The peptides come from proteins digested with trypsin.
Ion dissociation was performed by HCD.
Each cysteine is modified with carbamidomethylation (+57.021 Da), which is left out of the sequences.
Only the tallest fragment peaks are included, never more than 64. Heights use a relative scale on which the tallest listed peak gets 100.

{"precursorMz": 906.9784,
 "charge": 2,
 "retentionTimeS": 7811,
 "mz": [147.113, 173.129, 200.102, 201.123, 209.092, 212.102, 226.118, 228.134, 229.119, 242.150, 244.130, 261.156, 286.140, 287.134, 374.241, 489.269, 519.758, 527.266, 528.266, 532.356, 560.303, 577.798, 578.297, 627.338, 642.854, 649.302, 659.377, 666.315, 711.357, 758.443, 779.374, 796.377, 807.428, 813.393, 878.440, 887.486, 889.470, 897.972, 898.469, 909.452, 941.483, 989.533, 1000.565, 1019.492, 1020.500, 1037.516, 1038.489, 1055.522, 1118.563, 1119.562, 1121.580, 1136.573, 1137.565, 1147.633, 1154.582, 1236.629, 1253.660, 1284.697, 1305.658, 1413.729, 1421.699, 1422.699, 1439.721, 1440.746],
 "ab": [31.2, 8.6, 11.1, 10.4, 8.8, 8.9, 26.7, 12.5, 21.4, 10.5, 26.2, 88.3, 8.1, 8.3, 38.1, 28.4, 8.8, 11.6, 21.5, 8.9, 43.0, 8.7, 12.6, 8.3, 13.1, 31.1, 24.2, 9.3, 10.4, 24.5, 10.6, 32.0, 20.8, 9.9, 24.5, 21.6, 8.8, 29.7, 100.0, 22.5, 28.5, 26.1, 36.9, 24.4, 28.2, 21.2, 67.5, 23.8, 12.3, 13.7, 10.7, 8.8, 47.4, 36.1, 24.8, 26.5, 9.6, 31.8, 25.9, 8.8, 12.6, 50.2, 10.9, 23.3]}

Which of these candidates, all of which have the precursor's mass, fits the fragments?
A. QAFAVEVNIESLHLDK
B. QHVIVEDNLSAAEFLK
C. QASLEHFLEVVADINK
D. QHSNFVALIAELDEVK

Option: C; peptide: QASLEHFLEVVADINK.

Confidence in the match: near certain
Ion assignments:
147.113: y1
173.129: internal-SL-CO
200.102: b2
201.123: internal-SL
228.134: internal-IN
229.119: internal-EV
244.130: y2-NH3
261.156: y2
286.140: internal-VAD
287.134: b3
374.241: y3
489.269: y4
519.758: b9-NH3^2+
527.266: internal-LEHF
528.266: b9^2+
560.303: y5
577.798: b10^2+
627.338: b11^2+
642.854: y11^2+
649.302: b6-NH3
659.377: y6
666.315: b6
711.357: b13-H2O^2+
758.443: y7
796.377: b7-NH3
807.428: y14^2+
813.393: b7
887.486: y8
897.972: precursor-H2O^2+
898.469: precursor-NH3^2+
909.452: b8-NH3
1000.565: y9
1037.516: b9-H2O
1038.489: b9-NH3
1055.522: b9
1136.573: b10-H2O
1137.565: b10-NH3
1147.633: y10
1154.582: b10
1236.629: b11-NH3
1253.660: b11
1284.697: y11
1413.729: y12
1421.699: b13-H2O
1422.699: b13-NH3
1439.721: b13